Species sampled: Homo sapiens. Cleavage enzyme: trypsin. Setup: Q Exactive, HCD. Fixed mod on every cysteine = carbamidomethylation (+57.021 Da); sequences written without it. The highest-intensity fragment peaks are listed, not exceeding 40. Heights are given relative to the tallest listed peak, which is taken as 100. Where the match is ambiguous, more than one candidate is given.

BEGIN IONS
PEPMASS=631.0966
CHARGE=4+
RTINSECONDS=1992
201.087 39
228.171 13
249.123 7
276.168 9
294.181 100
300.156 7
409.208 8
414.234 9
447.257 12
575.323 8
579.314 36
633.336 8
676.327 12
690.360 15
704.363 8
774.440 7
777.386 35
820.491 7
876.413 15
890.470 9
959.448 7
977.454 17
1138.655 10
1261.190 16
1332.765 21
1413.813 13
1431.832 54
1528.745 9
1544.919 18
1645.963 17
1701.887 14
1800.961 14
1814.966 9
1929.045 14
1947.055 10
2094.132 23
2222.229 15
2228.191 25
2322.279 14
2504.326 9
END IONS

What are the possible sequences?
AEVKFEGDTLVNRIELKGIDFK (99%)

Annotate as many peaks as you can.
294.18 y2, 1431.83 y12, 201.09 b2, 579.31 y5, 2228.19 b20, 2094.13 y18, 1332.77 y11, 1544.92 y13, 1645.96 y14, 977.45 b9, 1261.19 p^2, 876.41 b8, 2222.23 y19, 1701.89 b15, 1929.05 y17-H2O, 1413.81 y12-H2O, 228.17 int VK, 1947.06 y17, 1814.97 b16, 276.17 y2-H2O, 414.23 int KGID, 409.21 y3, 575.32 b5, 704.36 b6, 820.49 y7, 300.16 b3, 959.45 b9-H2O, 774.44 y20^3

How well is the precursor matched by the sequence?
The error is -0.6 ppm relative to the theoretical m/z of 631.0970.

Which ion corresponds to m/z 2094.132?
The ion y18 gives the peak at m/z 2094.132; it corresponds to the last 18 residues (FEGDTLVNRIELKGIDFK), charge 1+.